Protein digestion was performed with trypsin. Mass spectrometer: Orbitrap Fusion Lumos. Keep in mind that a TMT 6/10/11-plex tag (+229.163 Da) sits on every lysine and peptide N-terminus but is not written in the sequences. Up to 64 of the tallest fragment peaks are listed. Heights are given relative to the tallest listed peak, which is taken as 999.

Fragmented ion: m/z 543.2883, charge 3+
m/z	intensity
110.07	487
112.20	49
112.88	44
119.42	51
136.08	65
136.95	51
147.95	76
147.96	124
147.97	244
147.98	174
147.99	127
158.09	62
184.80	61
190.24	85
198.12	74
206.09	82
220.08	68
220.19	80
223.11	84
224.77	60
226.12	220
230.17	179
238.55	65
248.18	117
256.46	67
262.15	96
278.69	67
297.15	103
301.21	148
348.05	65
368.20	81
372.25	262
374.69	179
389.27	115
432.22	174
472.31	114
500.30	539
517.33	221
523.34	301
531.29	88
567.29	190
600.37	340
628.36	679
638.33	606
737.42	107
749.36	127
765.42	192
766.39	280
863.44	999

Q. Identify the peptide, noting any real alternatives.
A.
1. AAQQHPQAAASYR (confidence 99%)

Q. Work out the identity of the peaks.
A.
m/z 567.29: y_5
m/z 638.33: y_6
m/z 766.39: y_7
m/z 863.44: y_8
m/z 432.22: y_8^2
m/z 301.21: b_1
m/z 372.25: b_2
m/z 500.30: b_3
m/z 628.36: b_4
m/z 765.42: b_5
m/z 531.29: b_8^2
m/z 158.09: y_1-NH3
m/z 749.36: y_7-NH3
m/z 374.69: y_7-H2O^2
m/z 472.31: a_3
m/z 600.37: a_4
m/z 737.42: a_5
m/z 198.12: int. PQ-CO
m/z 226.12: int. PQ
m/z 297.15: int. PQA
m/z 368.20: int. PQAA
m/z 110.07: immonium H
m/z 136.08: immonium Y
m/z 230.17: intact tag

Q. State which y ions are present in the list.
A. y5, y6, y7 and y8.

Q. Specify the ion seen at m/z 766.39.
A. m/z: 766.39 | Ion: y_7 | Description: the last 7 residues (QAAASYR), charge 1+

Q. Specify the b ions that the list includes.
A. b1, b2, b3, b4, b5 and b8.